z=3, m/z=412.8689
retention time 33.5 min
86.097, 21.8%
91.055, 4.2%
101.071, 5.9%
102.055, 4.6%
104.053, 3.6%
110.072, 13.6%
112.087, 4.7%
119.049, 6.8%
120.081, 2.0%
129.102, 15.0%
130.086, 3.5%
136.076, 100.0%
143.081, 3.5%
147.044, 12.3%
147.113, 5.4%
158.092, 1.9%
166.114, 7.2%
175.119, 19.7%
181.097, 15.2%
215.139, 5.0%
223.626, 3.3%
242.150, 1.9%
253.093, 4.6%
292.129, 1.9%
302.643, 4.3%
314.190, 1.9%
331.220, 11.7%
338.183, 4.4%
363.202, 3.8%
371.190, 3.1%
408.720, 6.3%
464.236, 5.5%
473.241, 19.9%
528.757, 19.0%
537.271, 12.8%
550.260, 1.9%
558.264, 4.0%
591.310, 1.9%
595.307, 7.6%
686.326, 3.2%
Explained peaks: 175.119 (y_1 +R), 331.220 (y_2 +R), 166.114 (y_2++), 223.626 (y_3++ +D), 408.720 (y_6++ +IQE), 473.241 (y_7++ +E), 537.271 (y_8++ +Q), 292.129 (b_2 +YQ), 158.092 (y_1-NH3), 314.190 (y_2-NH3), 558.264 (y_4-NH3), 686.326 (y_5-NH3), 464.236 (y_7-H2O++), 528.757 (y_8-NH3++), 242.150 (internal IQ), 371.190 (internal QEI), 86.097 (L/I immonium), 101.071 (Q immonium), 102.055 (E immonium), 112.087 (R-NH3 immonium), 136.076 (Y immonium)
Best candidate: YQEIQEDRR (high, 99%)
Mods: none
Elemental formula: C51H81N17O19
Error: -3.7 ppm
Protein: Coiled-coil domain-containing protein 9B (CCDC9B, Q6ZUT6)
Residues: 84-92
Organism: Homo sapiens
Order not fixed by the main ion series: I4-E6

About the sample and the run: The sample was taken from Homo sapiens. Sample conditions: strain: OVISE; material: cultured cells; genotype: ARID1A mutant with tet-inducible wild-type ARID1A; treatment: vehicle (DMSO); time: 96 h; medium: RPMI 1640 with 10% fetal calf serum. Digestion was done with trypsin. Peptide fragmentation: HCD.